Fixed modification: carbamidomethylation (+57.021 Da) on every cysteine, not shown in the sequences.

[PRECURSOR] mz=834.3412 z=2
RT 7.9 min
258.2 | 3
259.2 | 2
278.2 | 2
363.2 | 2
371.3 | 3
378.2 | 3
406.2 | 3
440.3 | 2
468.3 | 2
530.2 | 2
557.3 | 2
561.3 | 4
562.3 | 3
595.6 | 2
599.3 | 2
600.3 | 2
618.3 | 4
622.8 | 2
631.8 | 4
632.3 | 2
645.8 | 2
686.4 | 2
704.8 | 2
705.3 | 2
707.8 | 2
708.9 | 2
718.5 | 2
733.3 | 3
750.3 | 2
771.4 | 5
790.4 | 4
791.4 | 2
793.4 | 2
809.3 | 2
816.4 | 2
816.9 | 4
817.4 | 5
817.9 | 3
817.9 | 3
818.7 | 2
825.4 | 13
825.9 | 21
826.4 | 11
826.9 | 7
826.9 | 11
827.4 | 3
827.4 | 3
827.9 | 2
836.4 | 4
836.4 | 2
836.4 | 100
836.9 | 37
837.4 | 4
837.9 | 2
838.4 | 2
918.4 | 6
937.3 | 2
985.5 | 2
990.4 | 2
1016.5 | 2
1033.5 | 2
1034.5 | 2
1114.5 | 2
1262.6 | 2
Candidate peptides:
1. QNYNDDGANDGDIEK	very likely, 90%
Mods: none
Calculated monoisotopic mass: 1666.6707 Da
Mass error: -1.7 ppm
Intensity explained: 14%
Cleavages seen: 3 of 14
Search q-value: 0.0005
Species: Saccharomyces cerevisiae
Measured neutral mass: 1666.668 Da
Residues the ladder does not order: Q1-Y3, N4-D6, G7-D10, G11-K15
Identified fragments:
258.2,y2-H2O+
371.3,y3-H2O+
378.2,a3+
406.2,b3+
561.3,y5+
618.3,b5-NH3+
631.8,y12++
733.3,b6-NH3+
825.4,p-H2O++
918.4,y9+
1016.5,y10-NH3+

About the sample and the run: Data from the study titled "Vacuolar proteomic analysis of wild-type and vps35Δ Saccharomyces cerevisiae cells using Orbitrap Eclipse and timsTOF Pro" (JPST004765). Species sampled: Saccharomyces cerevisiae. The protease used was trypsin. Low-resolution MS/MS; allow 0.5 m/z on fragment masses.